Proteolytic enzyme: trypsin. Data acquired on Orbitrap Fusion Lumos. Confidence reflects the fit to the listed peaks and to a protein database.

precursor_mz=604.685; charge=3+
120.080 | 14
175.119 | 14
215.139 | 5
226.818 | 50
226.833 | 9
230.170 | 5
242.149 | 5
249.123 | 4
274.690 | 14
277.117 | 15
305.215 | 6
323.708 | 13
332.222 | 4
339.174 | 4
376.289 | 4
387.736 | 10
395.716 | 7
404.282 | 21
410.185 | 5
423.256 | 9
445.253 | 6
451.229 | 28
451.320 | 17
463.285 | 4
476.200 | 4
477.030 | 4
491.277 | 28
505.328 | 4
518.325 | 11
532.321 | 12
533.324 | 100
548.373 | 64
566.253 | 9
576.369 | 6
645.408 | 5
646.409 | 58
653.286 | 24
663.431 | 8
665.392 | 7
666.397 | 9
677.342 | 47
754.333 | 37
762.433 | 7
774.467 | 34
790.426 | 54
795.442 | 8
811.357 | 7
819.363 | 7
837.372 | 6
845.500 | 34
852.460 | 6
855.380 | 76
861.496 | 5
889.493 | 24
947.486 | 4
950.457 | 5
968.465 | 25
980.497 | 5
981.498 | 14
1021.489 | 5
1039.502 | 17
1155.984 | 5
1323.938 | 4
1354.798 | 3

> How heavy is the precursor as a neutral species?
1811.033 Da, obtained as 3 × (m/z − 1.00728).

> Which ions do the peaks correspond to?
451.320 is y1 | 548.373 is y2 | 274.690 is y2++ | 677.342 is b3 | 790.426 is b4 | 889.493 is b5 | 762.433 is a4 | 861.496 is a5 | 120.080 is immonium F | 305.215 is cleaved tag

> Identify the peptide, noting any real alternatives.
[TMTpro]-EENIVFEVPK[TMTpro]
Estimated probability: 0.99
Another precursor seems to contribute: [TMTpro]-VELQALTTSDFER [z=3] - 175.119 is y1 | 451.229 is y3 | 533.324 is b2 | 566.253 is y4 | 646.409 is b3 | 653.286 is y5 | 754.333 is y6 | 774.467 is b4 | 845.500 is b5 | 855.380 is y7 | 968.465 is y8 | 1039.502 is y9